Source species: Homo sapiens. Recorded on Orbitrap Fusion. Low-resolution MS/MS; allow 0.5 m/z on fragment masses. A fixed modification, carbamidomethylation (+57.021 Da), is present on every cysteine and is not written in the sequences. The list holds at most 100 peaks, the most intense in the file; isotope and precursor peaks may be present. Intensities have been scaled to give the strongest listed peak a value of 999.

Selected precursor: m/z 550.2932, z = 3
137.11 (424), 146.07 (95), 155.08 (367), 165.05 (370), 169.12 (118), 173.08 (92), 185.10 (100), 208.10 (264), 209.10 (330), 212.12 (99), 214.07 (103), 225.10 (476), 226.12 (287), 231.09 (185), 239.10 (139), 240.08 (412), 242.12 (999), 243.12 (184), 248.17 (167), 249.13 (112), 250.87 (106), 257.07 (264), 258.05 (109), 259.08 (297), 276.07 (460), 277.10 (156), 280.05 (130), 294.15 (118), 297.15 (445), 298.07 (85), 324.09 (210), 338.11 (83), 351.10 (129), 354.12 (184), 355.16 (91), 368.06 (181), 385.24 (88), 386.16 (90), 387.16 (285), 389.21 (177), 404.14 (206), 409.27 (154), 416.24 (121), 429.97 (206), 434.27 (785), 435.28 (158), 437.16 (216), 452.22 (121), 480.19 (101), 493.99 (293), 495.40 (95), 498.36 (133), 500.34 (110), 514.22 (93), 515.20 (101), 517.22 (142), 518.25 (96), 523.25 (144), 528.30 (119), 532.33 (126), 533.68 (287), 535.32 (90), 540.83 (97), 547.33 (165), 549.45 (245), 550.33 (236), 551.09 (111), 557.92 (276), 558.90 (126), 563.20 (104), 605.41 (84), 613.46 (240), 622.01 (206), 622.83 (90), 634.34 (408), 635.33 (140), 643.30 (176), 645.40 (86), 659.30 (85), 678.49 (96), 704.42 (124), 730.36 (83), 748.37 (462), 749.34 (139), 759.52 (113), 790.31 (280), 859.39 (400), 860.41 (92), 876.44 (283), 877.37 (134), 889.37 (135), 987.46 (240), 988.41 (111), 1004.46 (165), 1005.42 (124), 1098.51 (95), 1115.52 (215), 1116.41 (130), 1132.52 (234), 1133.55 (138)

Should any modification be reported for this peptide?
Yes. To be listed: a heavy SILAC label on K14.

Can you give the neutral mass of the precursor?
In daltons, 1647.858, from (m/z − 1.00728) × 3.

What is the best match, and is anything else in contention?
LQFQQQQNSIHAAK[Label:13C(6)15N(2)]
Confidence: almost certain, 99%
Competing matches: n/a

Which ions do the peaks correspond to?
155.08 y1; 226.12 y2; 297.15 y3; 434.27 y4; 547.33 y5; 634.34 y6; 748.37 y7; 876.44 y8; 1004.46 y9; 1132.52 y10; 704.42 y12++; 242.12 b2; 389.21 b3; 517.22 b4; 137.11 y1-H2O; 208.10 y2-H2O; 209.10 y2-NH3; 416.24 y4-H2O; 225.10 b2-NH3; 214.07 a2; 435.28 y4 M+1; 635.33 y6 M+1; 749.34 y7 M+1; 877.37 y8 M+1; 1005.42 y9 M+1; 1133.55 y10 M+1

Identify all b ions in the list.
b2, b3 and b4.

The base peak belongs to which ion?
The signal at m/z 242.12 is annotated b2: the first 2 residues (LQ), charge 1+.

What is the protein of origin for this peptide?
Zinc finger CCCH domain-containing protein 14 (ZC3H14, Q6PJT7), residues 232 to 245.